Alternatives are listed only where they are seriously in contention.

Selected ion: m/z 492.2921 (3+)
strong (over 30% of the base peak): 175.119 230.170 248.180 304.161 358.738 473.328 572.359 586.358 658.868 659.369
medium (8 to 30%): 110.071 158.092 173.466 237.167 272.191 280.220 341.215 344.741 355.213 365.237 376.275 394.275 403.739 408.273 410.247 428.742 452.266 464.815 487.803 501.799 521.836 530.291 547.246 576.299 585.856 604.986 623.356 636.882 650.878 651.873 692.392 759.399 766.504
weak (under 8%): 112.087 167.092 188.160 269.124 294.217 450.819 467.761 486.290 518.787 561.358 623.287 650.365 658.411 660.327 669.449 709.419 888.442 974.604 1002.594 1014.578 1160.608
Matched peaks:
immonium R-NH3	112.087
y1-NH3	158.092
y1	175.119
tag ion	230.170
b1^2	294.217
y2	304.161
b2^2	358.738
b3^2	408.273
b4^2	464.815
parent-H2O^3	486.290
b6^2	521.836
y5	547.246
b7^2	586.358
b8^2	650.878
y6	660.327
y7	759.399
y8	888.442
Best match: (tmt)-K(tmt)EVLGGEER (prob. 0.99)
Mass error: -0.8 ppm
Explained intensity: 39%
Backbone bonds with an ion: 7 of 8
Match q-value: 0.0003
Protein's organism: Chaetomium thermophilum
Measured neutral mass: 1473.854 Da

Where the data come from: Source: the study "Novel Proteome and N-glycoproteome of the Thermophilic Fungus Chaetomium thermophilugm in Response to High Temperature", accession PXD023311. Origin (species): Thermochaetoides thermophila. The peptides result from digestion with trypsin. Mass spectrometer: Q Exactive Plus. Fragmentation method: HCD.